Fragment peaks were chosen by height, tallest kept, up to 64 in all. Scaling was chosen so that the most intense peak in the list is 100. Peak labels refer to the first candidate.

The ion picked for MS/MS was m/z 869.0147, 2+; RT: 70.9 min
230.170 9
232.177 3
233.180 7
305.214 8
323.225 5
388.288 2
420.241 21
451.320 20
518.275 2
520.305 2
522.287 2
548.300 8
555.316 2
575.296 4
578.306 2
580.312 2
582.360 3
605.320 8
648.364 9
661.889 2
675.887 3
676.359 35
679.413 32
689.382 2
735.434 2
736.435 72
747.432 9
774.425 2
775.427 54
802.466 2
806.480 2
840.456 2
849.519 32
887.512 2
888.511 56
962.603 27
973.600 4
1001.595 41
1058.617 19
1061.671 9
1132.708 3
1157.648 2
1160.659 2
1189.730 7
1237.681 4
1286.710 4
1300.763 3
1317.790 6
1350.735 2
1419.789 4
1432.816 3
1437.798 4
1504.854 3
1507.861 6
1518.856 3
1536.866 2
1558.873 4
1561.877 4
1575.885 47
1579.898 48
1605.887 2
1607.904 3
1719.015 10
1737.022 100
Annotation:
y1 451.32
y2 582.36
y3 679.41
y4 736.44
y5 849.52
y6 962.60
y7 1061.67
y8 1132.71
y9 1189.73
y10 1317.79
b1 420.24
b2 548.30
b3 605.32
b4 676.36
b5 775.43
b6 888.51
b7 1001.60
b8 1058.62
b10 1286.71
y10-NH3 1300.76
a2 520.31
a4 648.36
a5 747.43
a7 973.60
precursor 1737.02
cleaved tag 305.21
First choice: [+304.2071]-DQGAVLLGPMK[+304.2071] (prob. 0.99)
Molecular formula: C65[13C]14H135N15[15N]4O21S; Share of listed intensity explained: 74%; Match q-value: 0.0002; Protein match: Microtubule-associated protein 6 (Map6, Q63560); Location: 690-700; Species: Rattus norvegicus

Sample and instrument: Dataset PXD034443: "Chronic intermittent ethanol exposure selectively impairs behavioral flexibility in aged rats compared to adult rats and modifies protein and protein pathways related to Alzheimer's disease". Organism: Rattus norvegicus. Sample details: material: hippocampus; time: aged (70 weeks old at start); tmt mix: ethanol gavage and water gavage rats; fraction: 8. The protease used was trypsin. Instrument = Q Exactive HF.